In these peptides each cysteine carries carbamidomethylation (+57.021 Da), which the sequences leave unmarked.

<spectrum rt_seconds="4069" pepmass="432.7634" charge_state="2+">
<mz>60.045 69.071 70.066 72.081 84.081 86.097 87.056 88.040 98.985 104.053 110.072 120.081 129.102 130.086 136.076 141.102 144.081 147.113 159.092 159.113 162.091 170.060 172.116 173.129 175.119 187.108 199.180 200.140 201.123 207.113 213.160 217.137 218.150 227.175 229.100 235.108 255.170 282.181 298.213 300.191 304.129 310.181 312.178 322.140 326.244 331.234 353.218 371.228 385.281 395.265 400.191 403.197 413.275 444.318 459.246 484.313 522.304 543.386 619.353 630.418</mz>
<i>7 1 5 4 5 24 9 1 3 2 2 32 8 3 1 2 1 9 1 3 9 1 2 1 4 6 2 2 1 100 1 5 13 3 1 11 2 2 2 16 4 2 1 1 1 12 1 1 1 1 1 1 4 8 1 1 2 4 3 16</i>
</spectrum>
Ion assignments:
* 207.11 = a2
* 120.08 = imm. F
* 86.10 = imm. L/I
* 300.19 = int SVI
* 630.42 = y6
* 218.15 = y2
* 331.23 = y3
* 235.11 = b2
* 147.11 = y1
* 129.10 = y1-H2O
* 444.32 = y4
* 60.05 = a1
* 187.11 = int SV
* 84.08 = imm. K-NH3
* 72.08 = imm. V
* 413.28 = int SVIL
* 543.39 = y5
* 304.13 = b3-H2O
* 159.11 = int SV-CO
* 130.09 = y1-NH3
* 227.18 = int IL
* 298.21 = int ILA
* 282.18 = int SVI-H2O
* 200.14 = y2-H2O
* 199.18 = int IL-CO
* 322.14 = b3
* 201.12 = y2-NH3
* 213.16 = int VI
* 403.20 = b4-H2O
* 326.24 = int VIL
Ranked matches:
  SFSVILAK: almost certain, 99%
Modified residues: none
Chemical formula: C41H69N9O11
Error: +0.7 ppm
Protein's organism: Dicentrarchus labrax
Observed mass: 863.512 Da
Order not shown by the fragments: S1-F2

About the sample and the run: The sample under study is from Dicentrarchus labrax. Digestion protease: trypsin. The mass spectrometer was Q Exactive.